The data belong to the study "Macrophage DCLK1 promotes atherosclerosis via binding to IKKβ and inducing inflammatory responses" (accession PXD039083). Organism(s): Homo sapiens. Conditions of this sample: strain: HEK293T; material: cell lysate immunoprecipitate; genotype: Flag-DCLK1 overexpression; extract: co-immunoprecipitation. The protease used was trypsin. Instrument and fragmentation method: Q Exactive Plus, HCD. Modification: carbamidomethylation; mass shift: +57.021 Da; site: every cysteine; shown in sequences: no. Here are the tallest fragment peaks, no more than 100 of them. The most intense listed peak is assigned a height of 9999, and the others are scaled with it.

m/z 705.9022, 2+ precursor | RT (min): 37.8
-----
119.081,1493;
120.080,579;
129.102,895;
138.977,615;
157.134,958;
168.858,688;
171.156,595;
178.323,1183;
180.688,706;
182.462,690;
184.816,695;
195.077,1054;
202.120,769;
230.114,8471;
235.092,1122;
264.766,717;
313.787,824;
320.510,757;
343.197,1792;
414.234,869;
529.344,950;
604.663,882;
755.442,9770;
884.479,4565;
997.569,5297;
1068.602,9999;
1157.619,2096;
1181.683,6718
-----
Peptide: TQIALEPEQILR
Match probability: 99%
PTMs: none | Calculated mass: 1409.7878 Da | Precursor error: +1.4 ppm | Matched intensity: 75% | Cleavages seen: 6 of 11 | Species: Homo sapiens | Stretches of unproven order: T1-Q2, P7-E8, Q9-R12
Fragment matches:
- a2, 202.120
- b2, 230.114
- b3, 343.197
- b4, 414.234
- y4, 529.344
- y6, 755.442
- y7, 884.479
- y8, 997.569
- y9, 1068.602
- y10, 1181.683